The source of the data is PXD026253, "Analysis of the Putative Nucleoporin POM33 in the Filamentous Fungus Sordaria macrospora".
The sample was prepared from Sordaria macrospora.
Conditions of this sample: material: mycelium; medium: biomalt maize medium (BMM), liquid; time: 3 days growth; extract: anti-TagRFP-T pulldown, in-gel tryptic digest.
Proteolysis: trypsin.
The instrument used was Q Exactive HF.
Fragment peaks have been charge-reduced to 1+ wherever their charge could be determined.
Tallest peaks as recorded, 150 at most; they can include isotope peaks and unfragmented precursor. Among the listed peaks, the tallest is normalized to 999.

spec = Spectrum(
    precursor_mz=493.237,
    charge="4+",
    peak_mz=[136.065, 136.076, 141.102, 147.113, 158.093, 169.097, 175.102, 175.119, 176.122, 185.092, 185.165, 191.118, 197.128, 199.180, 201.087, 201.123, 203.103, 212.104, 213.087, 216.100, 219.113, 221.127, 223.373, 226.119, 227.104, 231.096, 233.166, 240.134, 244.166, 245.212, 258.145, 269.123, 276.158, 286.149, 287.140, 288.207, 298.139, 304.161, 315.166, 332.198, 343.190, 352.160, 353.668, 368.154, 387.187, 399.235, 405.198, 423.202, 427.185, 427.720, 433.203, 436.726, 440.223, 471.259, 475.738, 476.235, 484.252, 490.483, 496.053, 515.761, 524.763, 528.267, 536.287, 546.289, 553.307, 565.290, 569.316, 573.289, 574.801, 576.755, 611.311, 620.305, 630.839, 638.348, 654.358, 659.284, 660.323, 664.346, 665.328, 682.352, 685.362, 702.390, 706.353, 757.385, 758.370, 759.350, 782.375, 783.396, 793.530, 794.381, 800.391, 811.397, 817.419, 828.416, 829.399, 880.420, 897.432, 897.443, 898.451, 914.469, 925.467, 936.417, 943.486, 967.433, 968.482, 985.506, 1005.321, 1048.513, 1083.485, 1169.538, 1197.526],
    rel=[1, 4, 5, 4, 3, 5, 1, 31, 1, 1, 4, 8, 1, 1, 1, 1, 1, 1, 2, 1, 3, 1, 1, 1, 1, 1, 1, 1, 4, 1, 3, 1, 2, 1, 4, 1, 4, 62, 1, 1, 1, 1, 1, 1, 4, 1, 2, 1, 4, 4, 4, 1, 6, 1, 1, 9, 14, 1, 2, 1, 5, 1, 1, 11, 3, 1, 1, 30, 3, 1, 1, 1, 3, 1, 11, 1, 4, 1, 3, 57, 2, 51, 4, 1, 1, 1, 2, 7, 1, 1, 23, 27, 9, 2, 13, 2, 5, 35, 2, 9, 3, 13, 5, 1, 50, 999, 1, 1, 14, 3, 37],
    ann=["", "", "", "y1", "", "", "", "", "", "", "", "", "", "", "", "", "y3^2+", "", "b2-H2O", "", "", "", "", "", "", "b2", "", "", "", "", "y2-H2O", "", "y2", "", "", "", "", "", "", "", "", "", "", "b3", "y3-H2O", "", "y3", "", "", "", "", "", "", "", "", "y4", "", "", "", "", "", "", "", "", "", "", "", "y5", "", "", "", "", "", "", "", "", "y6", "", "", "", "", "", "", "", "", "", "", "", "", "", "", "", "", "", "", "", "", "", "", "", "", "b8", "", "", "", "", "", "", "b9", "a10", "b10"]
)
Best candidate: TEHARPEDFNISPAEEK (90%)
Formula: C84H128N24O31 | Calculated monoisotopic mass: 1968.9177 Da | Explained intensity: 7% | Order not fixed by the main ion series: T1-E2, A4-D8